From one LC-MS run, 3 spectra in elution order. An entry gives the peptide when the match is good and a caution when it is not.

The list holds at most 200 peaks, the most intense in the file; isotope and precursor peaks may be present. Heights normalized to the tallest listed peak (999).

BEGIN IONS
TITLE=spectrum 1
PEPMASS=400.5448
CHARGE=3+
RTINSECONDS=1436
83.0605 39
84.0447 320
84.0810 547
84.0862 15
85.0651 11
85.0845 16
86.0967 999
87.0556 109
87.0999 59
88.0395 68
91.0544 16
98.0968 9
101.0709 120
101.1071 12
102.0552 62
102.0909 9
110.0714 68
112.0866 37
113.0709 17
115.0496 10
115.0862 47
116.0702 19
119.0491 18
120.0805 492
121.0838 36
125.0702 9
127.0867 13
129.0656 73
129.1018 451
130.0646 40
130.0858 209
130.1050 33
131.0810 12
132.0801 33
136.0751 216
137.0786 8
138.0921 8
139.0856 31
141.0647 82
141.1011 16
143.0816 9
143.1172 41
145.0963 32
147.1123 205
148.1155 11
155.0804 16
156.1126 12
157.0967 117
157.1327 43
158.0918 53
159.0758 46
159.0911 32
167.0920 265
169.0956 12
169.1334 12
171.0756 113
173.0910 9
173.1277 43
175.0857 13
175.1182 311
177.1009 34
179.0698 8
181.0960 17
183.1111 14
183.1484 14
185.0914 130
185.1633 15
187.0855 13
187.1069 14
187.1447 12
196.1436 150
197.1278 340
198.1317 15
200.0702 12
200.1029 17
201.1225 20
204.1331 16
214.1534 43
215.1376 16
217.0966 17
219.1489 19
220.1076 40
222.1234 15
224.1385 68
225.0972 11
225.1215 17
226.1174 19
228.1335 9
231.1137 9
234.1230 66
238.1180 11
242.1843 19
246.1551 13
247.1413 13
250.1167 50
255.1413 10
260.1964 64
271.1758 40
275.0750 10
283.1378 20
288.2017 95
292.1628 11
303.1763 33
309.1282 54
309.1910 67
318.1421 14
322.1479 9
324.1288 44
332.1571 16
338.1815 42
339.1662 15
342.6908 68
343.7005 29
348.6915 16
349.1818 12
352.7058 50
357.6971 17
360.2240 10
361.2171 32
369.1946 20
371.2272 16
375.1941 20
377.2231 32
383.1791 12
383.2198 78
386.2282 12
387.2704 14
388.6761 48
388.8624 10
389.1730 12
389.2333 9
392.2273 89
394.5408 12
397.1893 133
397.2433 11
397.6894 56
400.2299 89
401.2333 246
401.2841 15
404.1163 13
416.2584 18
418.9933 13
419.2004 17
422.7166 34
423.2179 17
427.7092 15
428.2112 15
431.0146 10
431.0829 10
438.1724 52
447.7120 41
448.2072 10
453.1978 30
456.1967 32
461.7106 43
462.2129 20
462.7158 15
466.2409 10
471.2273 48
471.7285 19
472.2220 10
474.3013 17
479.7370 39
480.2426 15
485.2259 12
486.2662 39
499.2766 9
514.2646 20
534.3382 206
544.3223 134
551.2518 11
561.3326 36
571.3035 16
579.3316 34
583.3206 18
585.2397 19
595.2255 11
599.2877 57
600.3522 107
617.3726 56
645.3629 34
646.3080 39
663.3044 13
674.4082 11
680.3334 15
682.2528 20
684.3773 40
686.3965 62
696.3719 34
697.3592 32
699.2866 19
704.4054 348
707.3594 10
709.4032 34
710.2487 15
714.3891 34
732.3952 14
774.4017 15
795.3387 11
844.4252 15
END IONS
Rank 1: QLNFNH(+57.02)ELK 0.50 or QLNFNHE(+57.02)LK 0.25 or something unlisted 0.25
Annotation (best match): 84.0447 Imm-E-H2O | 84.0810 Imm-K-NH3 | 85.0845 Imm-K-NH3 M+1 | 86.0967 Imm-L/I | 87.0556 Imm-N | 87.0999 Imm-L/I M+1 | 101.0709 a1 | 101.1071 Imm-K | 102.0552 Imm-E | 110.0714 Imm-H | 120.0805 Imm-F | 121.0838 Imm-F M+1 | 129.1018 y1-H2O | 130.0858 y1-NH3 | 130.1050 y1-H2O M+1 | 147.1123 y1 | 148.1155 y1 M+1 | 214.1534 a2 | 224.1385 b2-H2O | 225.1215 b2-NH3 | 242.1843 y2-H2O | 260.1964 y2 | 292.1628 y4^2+ | 338.1815 b3-H2O | 339.1662 b3-NH3 | 349.1818 y5^2+ | 371.2272 y3-H2O | 389.2333 y3 | 394.5408 precursor-H2O^3+ | 397.1893 b6-H2O^2+ | 397.6894 b6-H2O^2+ M+1 | 422.7166 y6^2+ | 423.2179 y6^2+ M+1 | 438.1724 int. NH(+57.02)E | 456.1967 int. FNH(+57.02) | 461.7106 b7-H2O^2+ | 462.2129 b7-H2O^2+ M+1 | 462.7158 b7-H2O^2+ M+2 | 471.2273 y7-NH3^2+ | 471.7285 y7-NH3^2+ M+1 | 479.7370 y7^2+ | 480.2426 y7^2+ M+1 | 551.2518 int. NH(+57.02)EL | 583.3206 y4 | 585.2397 int. FNH(+57.02)E | 599.2877 b5-H2O | 680.3334 y5-NH3 | 697.3592 y5 | 844.4252 y6

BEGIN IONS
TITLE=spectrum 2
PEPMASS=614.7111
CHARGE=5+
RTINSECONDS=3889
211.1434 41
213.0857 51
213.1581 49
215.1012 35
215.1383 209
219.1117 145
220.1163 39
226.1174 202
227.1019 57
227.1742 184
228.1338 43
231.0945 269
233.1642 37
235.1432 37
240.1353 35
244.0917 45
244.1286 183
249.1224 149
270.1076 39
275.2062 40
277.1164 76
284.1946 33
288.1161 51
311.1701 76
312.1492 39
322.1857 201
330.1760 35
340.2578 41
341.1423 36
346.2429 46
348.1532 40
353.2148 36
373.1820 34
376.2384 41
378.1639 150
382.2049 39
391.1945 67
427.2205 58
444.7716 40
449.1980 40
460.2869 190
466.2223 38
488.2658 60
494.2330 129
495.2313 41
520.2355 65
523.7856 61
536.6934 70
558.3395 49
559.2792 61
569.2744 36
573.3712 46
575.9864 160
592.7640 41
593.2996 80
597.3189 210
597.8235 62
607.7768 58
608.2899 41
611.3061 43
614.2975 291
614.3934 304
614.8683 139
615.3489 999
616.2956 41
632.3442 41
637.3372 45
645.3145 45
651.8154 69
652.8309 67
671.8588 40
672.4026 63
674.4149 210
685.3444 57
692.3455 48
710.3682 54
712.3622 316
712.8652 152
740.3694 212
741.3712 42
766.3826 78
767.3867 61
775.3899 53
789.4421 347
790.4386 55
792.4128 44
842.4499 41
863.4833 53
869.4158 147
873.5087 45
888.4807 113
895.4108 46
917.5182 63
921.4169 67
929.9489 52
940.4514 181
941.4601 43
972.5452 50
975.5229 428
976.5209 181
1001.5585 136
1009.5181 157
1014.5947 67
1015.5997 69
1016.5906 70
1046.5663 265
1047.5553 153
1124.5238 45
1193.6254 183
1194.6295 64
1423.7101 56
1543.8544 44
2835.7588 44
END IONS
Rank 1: DKFESEGKPVNAETITEFAWDTLNAKK via the M+1 peak 0.99
Annotation: 226.1174 b2-H2O | 227.1019 b2-NH3 | 244.1286 b2 | 275.2062 y2 | 311.1701 int. PVN | 346.2429 y3 | 348.1532 int. EFA | 373.1820 b10^3+ | 378.1639 int. TEF | 382.2049 int. PVNA | 391.1945 b3 | 449.1980 int. TEFA | 460.2869 y4 | 488.2658 y8^2+ | 520.2355 b4 | 523.7856 y9^2+ | 559.2792 b10^2+ | 573.3712 y5 | 597.3189 y10^2+ | 597.8235 y10^2+ M+1 | 607.7768 b11-NH3^2+ | 651.8154 b12^2+ | 652.8309 y11-H2O^2+ | 674.4149 y6 | 712.3622 y12^2+ | 712.8652 y12^2+ M+1 | 789.4421 y7 | 790.4386 y7 M+1 | 921.4169 b8 | 929.9489 b17-NH3^2+ | 975.5229 y8 | 976.5209 y8 M+1 | 1046.5663 y9 | 1193.6254 y10 | 1194.6295 y10 M+1 | 1423.7101 y12

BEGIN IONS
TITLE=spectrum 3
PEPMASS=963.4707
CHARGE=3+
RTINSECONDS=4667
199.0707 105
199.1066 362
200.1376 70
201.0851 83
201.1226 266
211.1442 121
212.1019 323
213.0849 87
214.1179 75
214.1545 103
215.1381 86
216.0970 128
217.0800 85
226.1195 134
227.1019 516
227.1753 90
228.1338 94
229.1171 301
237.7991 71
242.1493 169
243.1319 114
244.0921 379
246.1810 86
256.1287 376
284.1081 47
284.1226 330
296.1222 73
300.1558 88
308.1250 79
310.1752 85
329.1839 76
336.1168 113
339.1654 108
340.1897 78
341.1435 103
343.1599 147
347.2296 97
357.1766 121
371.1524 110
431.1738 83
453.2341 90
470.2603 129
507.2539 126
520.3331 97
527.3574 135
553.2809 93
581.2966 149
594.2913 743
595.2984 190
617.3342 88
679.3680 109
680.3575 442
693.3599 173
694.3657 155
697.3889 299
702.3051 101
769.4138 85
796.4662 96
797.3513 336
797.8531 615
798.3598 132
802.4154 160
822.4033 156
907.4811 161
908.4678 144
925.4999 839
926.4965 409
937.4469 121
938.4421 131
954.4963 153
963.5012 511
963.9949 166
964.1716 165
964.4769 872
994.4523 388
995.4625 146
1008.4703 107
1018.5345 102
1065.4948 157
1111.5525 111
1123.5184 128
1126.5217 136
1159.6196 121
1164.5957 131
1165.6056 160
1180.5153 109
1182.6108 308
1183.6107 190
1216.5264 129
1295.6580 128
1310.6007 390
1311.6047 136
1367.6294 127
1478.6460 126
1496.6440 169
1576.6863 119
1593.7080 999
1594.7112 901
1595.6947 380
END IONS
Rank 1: QLIDQVVEWALPESTNAD(+57.02)EVSC(+57.02)TVK 0.70 or something unlisted 0.30
Annotation: 199.0707 int. ES-H2O | 199.1066 int. PE-CO | 200.1376 int. QV-CO | 201.1226 int. TV | 211.1442 int. LP | 214.1545 a2 | 216.0970 int. TN | 217.0800 int. ES | 227.1019 int. PE | 227.1753 int. LI | 228.1338 int. QV | 229.1171 int. ID | 242.1493 b2 | 244.0921 int. DQ | 246.1810 y2 | 340.1897 int. LPE | 343.1599 int. DQV | 347.2296 y3 | 357.1766 int. IDQ | 453.2341 b4-NH3 | 470.2603 b4 | 507.2539 y4 | 581.2966 b5-NH3 | 594.2913 y5 | 595.2984 y5 M+1 | 680.3575 b6-NH3 | 693.3599 y6 | 694.3657 y6 M+1 | 697.3889 b6 | 797.3513 y14^2+ | 797.8531 y14^2+ M+1 | 798.3598 y14^2+ M+2 | 822.4033 y7 | 907.4811 b8-H2O | 908.4678 b8-NH3 | 925.4999 b8 | 926.4965 b8 M+1 | 994.4523 y8 | 995.4625 y8 M+1 | 1065.4948 y9 | 1164.5957 b10-H2O | 1165.6056 b10-H2O M+1 | 1182.6108 b10 | 1183.6107 b10 M+1 | 1478.6460 y13-H2O | 1496.6440 y13 | 1576.6863 y14-NH3 | 1593.7080 y14 | 1594.7112 y14 M+1

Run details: Species: Phaeodactylum tricornutum. Conditions of this sample: material: cells. The digesting enzyme was trypsin. The instrument was Q Exactive Plus.